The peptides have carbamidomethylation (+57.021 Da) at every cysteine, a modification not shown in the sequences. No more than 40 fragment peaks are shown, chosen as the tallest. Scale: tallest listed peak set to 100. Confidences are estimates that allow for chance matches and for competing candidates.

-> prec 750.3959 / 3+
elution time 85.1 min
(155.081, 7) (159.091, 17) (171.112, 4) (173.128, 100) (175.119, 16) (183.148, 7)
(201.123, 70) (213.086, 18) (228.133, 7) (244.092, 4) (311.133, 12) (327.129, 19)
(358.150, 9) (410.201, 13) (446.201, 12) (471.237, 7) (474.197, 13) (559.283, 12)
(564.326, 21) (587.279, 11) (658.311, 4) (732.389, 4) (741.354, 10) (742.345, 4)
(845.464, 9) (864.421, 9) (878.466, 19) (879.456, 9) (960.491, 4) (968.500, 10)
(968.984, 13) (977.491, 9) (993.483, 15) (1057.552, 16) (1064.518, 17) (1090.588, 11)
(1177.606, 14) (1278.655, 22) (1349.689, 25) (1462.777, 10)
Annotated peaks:
564.326: y(5)
878.466: y(7) +QW
993.483: y(8) +D
1064.518: y(9) +A
1177.606: y(10) +L
1278.655: y(11) +T
1349.689: y(12) +A
1462.777: y(13) +L
968.500: y(17)++
201.123: b(2) +SI
173.128: a(2)
213.086: internal-PD
244.092: internal-DQ
327.129: internal-PDN
474.197: internal-PDNF
587.279: internal-PDNFL
159.091: immonium W
Proposed peptides:
  SILPDNFLATLADQWGGFRK [0.99]
Molecular formula: C104H157N27O29
Monoisotopic mass: 2248.1641 Da
Mass error: +0.8 ppm
Intensity explained: 66%
Bonds covered: 10 of 19
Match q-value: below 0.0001
Stretches of unproven order: S1-I2, P4-F7, Q14-W15, G16-K20

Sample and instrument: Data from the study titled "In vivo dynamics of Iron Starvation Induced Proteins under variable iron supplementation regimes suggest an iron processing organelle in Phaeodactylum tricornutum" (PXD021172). Sample: Phaeodactylum tricornutum. Cells grown in Mf medium, then 3 days iron-deficient ± 1 µM Ga(III)-DFCH; sonication with digitonin, acetone precipitation, trypsin digestion, ZipTip desalting; nanoLC C18 50 cm, 2 h gradient, Q Exactive Plus, HCD Top20 DDA. Recorded for this sample: material: cells. Peptides were generated by digestion with trypsin. The data come from Q Exactive Plus.